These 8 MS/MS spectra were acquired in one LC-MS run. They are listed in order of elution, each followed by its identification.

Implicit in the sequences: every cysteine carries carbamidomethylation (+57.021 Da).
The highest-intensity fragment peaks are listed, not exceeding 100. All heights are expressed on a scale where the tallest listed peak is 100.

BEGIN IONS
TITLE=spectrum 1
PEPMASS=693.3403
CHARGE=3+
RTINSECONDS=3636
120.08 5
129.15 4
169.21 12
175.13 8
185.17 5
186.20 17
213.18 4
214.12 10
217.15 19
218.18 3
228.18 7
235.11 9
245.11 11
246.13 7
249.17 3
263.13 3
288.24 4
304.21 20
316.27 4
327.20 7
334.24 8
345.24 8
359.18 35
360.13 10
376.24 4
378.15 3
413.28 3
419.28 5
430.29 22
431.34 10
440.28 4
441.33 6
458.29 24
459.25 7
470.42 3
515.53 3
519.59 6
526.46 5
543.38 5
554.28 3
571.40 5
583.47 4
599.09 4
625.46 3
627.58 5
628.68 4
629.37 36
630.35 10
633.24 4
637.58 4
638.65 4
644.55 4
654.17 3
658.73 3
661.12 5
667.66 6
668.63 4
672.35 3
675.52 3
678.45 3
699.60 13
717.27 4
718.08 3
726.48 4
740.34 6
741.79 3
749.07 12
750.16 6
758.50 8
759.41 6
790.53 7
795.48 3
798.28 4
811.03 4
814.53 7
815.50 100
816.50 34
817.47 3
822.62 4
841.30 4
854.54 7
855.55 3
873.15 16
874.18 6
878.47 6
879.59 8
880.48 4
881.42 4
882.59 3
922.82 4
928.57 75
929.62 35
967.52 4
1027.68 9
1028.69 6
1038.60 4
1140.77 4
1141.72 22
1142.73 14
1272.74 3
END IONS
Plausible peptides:
1. M(ox)SVTFVGNSTAIQEM(ox)FKR: 0.90
Peak annotations: 175.13 y1; 726.48 y5; 854.54 y6; 967.52 y7; 1038.60 y8; 699.60 y12++; 749.07 y13++; 822.62 y14++; 873.15 y15++; 235.11 b2; 334.24 b3; 217.15 b2-H2O; 855.55 y6 isotope

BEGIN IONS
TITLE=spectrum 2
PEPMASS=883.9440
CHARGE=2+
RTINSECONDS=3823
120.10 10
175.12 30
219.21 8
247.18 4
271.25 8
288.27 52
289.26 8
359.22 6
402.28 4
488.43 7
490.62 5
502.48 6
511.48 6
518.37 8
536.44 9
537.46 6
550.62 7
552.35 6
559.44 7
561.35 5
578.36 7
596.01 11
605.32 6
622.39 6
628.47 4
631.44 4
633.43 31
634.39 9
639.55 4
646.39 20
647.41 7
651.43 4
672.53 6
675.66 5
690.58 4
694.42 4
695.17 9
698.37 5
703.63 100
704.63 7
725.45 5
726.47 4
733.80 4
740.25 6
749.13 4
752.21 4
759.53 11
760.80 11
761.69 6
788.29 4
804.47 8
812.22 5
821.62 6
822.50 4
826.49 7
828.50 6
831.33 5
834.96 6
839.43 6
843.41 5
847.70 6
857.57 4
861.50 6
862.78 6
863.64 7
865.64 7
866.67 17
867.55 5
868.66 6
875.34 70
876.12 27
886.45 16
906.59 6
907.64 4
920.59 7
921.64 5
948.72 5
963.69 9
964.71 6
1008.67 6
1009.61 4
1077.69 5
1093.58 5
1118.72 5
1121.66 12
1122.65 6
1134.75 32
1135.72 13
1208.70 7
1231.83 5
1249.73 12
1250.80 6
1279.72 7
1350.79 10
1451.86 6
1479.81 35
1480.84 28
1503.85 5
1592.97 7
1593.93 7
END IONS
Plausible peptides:
1. VFDRDGNGFISAAELR: 0.99
Peak annotations: 175.12 y1; 288.27 y2; 488.43 y4; 559.44 y5; 646.39 y6; 759.53 y7; 906.59 y8; 963.69 y9; 1077.69 y10; 1134.75 y11; 1249.73 y12; 703.63 y13++; 760.80 y14++; 247.18 b2; 518.37 b4; 633.43 b5; 690.58 b6; 804.47 b7; 861.50 b8; 1008.67 b9; 1121.66 b10; 1208.70 b11; 1279.72 b12; 1350.79 b13; 1479.81 b14; 1592.97 b15; 271.25 y2-NH3; 628.47 y6-H2O; 1503.85 y14-NH3; 672.53 b6-H2O; 843.41 b8-H2O; 596.01 b11-H2O++; 219.21 a2; 875.34 prec-H2O++; 120.10 F immonium; 634.39 b5 isotope; 647.41 y6 isotope; 907.64 y8 isotope; 964.71 y9 isotope; 1009.61 b9 isotope; 1122.65 b10 isotope; 1135.72 y11 isotope; 1250.80 y12 isotope; 1480.84 b14 isotope; 1593.93 b15 isotope

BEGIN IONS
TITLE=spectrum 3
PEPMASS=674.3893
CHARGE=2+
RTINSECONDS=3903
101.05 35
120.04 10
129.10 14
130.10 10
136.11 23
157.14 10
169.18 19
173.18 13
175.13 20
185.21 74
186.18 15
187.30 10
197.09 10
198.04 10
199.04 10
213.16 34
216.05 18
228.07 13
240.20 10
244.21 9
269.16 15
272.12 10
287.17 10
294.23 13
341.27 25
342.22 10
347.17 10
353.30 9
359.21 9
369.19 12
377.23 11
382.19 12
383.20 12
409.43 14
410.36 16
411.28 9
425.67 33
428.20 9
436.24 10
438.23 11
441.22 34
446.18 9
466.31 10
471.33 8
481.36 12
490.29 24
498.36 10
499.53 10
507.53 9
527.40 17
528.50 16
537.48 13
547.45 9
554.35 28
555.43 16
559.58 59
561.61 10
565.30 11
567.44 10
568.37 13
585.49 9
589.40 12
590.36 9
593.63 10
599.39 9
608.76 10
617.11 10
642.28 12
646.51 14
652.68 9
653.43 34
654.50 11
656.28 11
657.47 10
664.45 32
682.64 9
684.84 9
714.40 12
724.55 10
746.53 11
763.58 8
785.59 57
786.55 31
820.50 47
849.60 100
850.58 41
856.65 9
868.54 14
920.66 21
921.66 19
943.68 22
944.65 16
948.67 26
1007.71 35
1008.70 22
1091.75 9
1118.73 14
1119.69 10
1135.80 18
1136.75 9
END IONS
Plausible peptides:
1. LVQSAPVVLFM(ox)K: 0.99
Peak annotations: 294.23 y2; 441.22 y3; 554.35 y4; 653.43 y5; 849.60 y7; 425.67 y7++; 920.66 y8; 1007.71 y9; 1135.80 y10; 213.16 b2; 341.27 b3; 428.20 b4; 410.36 b4-H2O; 481.36 b5-H2O; 185.21 a2; 471.33 a5; 568.37 y10++ or a6; 120.04 F immonium; 654.50 y5 isotope; 850.58 y7 isotope; 1008.70 y9 isotope; 1136.75 y10 isotope

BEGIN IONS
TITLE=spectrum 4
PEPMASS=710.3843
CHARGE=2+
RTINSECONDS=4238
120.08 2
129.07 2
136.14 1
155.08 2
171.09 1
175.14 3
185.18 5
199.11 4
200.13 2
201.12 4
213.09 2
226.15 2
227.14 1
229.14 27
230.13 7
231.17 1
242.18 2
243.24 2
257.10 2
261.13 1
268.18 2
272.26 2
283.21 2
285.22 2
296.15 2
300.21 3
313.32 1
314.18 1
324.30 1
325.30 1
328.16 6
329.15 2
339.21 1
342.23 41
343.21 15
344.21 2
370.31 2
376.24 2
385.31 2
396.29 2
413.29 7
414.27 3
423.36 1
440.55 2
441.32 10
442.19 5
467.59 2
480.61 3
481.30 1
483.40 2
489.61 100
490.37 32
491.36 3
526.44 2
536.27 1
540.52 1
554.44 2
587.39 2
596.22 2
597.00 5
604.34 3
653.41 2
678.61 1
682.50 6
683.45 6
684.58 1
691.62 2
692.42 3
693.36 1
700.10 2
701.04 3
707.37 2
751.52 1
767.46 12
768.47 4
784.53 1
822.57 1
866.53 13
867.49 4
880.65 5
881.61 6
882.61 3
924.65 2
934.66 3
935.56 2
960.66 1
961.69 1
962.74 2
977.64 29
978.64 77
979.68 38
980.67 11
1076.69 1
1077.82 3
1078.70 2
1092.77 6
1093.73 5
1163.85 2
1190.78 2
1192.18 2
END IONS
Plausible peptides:
1. GAAGALLVYDISNR: 0.99
Peak annotations: 175.14 y1; 489.61 y4; 604.34 y5; 767.46 y6; 866.53 y7; 1092.77 y9; 328.16 b5; 441.32 b6; 554.44 b7; 272.26 y2-NH3; 229.14 a4; 300.21 a5; 413.29 a6; 768.47 y6 isotope; 867.49 y7 isotope; 1093.73 y9 isotope

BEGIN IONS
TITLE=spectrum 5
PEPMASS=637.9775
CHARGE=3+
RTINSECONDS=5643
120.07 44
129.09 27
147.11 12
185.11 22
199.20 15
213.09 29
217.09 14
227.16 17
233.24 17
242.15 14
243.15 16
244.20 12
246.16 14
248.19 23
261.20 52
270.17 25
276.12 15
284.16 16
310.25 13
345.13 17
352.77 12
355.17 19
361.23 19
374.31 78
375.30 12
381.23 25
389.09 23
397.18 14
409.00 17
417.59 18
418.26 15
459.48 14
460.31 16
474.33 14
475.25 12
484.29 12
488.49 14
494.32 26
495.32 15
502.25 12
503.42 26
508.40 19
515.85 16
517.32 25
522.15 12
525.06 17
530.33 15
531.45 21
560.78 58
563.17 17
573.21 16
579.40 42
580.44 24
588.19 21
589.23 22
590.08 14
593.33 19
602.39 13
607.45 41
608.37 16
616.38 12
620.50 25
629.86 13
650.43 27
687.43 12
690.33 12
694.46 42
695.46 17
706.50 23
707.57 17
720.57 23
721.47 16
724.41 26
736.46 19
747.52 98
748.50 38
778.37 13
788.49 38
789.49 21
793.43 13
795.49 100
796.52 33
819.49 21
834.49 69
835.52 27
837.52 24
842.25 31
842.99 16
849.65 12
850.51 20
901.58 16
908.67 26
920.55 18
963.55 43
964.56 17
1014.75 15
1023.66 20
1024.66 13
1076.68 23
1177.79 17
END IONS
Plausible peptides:
1. GADCIAFGPDITDAFLTK: 0.99
Peak annotations: 147.11 y1; 248.19 y2; 361.23 y3; 508.40 y4; 579.40 y5; 694.46 y6; 795.49 y7; 908.67 y8; 1023.66 y9; 560.78 y10++; 129.09 b2; 517.32 b5; 120.07 F immonium; 695.46 y6 isotope; 796.52 y7 isotope; 1024.66 y9 isotope

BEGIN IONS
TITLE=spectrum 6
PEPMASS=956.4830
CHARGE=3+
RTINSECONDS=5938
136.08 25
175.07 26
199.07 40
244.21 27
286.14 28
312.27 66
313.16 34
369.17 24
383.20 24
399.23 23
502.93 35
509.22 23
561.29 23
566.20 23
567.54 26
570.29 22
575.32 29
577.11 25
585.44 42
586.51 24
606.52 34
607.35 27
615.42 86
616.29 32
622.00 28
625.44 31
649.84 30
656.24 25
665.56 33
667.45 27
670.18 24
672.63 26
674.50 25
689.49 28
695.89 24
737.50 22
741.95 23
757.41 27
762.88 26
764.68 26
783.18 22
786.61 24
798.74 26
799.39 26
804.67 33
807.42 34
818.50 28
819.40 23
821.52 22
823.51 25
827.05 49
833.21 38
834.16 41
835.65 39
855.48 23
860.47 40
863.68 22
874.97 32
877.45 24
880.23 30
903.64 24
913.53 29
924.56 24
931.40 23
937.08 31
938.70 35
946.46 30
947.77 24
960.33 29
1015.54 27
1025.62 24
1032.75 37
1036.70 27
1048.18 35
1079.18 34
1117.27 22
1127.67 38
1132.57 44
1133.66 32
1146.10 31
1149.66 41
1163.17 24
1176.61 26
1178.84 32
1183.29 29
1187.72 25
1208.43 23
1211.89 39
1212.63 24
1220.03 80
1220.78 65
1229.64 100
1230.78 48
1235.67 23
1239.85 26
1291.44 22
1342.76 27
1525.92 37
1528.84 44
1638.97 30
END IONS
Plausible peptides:
1. GLDISNVTHVINFDLPTNIDDYVHR: 0.99
Peak annotations: 175.07 y1; 312.27 y2; 689.49 y5; 1132.57 y9; 1229.64 y10; 615.42 y10++; 1342.76 y11; 286.14 b3; 399.23 b4; 1036.70 b10; 1149.66 b11; 575.32 b11++; 1525.92 b14; 1638.97 b15; 1032.75 b19++; 1212.63 y10-NH3; 1025.62 y17-H2O++; 136.08 Y immonium; 1133.66 y9 isotope; 1230.78 y10 isotope

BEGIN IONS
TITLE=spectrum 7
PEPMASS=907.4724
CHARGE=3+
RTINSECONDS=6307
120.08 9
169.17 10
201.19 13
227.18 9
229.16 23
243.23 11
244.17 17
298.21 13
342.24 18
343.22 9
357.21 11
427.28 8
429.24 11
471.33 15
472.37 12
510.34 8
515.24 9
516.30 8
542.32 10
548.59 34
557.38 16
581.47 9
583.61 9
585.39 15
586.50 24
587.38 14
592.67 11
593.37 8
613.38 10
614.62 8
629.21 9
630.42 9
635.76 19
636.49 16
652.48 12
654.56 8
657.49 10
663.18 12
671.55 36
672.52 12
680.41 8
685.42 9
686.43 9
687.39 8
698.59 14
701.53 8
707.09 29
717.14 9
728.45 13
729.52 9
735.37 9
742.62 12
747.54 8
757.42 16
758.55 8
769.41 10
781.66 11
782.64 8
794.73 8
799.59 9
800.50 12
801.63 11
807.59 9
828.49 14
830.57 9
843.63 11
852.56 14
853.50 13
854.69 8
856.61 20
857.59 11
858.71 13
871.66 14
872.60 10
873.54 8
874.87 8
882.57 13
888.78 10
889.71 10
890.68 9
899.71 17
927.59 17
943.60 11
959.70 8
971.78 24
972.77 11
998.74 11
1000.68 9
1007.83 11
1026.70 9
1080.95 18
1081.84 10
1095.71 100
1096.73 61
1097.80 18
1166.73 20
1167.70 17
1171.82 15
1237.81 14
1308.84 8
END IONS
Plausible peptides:
1. DILENPEAFAAVAAAAAPAAGAAAAAEAPK: 0.99
Peak annotations: 244.17 y2; 586.50 y6; 657.49 y7; 728.45 y8; 799.59 y9; 856.61 y10; 927.59 y11; 998.74 y12; 1095.71 y13; 548.59 y13++; 1166.73 y14; 1308.84 y16; 229.16 b2; 342.24 b3; 471.33 b4; 585.39 b5; 882.57 b8; 671.55 b13++; 742.62 b15++; 427.28 y4-NH3; 201.19 a2; 557.38 a5; 1237.81 y15 or y28-H2O++; 120.08 F immonium; 857.59 y10 isotope; 1096.73 y13 isotope; 1167.70 y14 isotope

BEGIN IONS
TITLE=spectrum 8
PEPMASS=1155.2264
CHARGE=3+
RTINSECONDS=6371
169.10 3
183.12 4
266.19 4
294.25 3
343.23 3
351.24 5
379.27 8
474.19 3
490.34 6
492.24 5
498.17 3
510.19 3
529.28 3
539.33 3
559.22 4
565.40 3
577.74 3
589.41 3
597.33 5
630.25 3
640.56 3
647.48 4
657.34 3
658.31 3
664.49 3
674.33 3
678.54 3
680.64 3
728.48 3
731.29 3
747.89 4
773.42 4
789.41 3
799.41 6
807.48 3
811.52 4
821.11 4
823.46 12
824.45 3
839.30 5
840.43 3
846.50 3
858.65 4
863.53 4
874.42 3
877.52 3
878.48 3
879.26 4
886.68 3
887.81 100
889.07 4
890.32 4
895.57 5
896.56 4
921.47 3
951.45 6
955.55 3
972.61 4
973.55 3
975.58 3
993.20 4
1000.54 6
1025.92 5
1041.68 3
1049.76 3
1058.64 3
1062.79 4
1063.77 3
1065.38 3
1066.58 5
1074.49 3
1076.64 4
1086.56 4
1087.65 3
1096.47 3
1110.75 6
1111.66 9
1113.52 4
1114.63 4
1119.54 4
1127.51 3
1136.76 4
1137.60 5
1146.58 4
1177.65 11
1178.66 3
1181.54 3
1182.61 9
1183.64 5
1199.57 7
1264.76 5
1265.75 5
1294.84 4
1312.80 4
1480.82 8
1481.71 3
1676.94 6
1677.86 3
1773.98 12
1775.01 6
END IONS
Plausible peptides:
1. QAPGTGSEEDNILPAPLPPVSESPAADFWSLRD: 0.90
Peak annotations: 490.34 y4; 823.46 y6; 1177.65 y10; 1264.76 y11; 1676.94 y15; 1773.98 y16; 887.81 y16++; 1076.64 y20++; 728.48 b8; 972.61 b10; 1086.56 b11; 1199.57 b12; 1312.80 b13; 1182.61 b12-NH3; 824.45 y6 isotope; 973.55 b10 isotope; 1087.65 b11 isotope; 1178.66 y10 isotope; 1183.64 b12-NH3 isotope; 1677.86 y15 isotope; 1775.01 y16 isotope

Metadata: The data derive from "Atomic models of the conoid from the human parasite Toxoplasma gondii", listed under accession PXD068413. Sample from Toxoplasma gondii. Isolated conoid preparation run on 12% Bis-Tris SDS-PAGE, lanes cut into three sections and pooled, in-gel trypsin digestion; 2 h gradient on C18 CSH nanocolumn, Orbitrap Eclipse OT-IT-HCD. Enzyme used for proteolysis: trypsin. MS/MS acquired on Orbitrap Eclipse. Expect fragment mass errors of up to 0.5 m/z.